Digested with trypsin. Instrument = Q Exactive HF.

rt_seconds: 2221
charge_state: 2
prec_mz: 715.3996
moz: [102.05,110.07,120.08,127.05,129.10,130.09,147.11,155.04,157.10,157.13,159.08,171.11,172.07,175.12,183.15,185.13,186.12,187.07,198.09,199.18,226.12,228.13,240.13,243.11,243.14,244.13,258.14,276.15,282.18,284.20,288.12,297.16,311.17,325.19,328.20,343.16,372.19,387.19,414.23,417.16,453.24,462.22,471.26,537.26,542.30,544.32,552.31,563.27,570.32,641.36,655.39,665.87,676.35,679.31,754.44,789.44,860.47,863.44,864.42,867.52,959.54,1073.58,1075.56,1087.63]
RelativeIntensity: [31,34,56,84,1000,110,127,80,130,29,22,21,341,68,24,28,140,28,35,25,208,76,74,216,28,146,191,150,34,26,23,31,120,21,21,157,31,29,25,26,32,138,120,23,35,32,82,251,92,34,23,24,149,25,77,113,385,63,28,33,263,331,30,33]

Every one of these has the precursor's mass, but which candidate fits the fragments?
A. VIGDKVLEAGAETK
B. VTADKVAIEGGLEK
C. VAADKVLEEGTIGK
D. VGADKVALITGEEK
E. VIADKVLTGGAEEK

D, peptide VGADKVALITGEEK.

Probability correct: 0.99
Peak identities:
147.11: y1
276.15: y2
462.22: y4
563.27: y5
676.35: y6
789.44: y7
860.47: y8
959.54: y9
1087.63: y10
544.32: y10^2+
157.10: b2
228.13: b3
343.16: b4
471.26: b5
570.32: b6
641.36: b7
754.44: b8
867.52: b9
130.09: y1-NH3
258.14: y2-H2O
387.19: y3-H2O
453.24: b5-H2O
552.31: b6-H2O
129.10: a2
157.13: int. AL-CO
159.08: int. TG
171.11: int. VA
185.13: int. AL
187.07: int. AD
244.13: int. DK
284.20: int. VAL
288.12: int. TGE
372.19: int. GADK
414.23: int. ADKV
417.16: int. TGEE
102.05: immonium E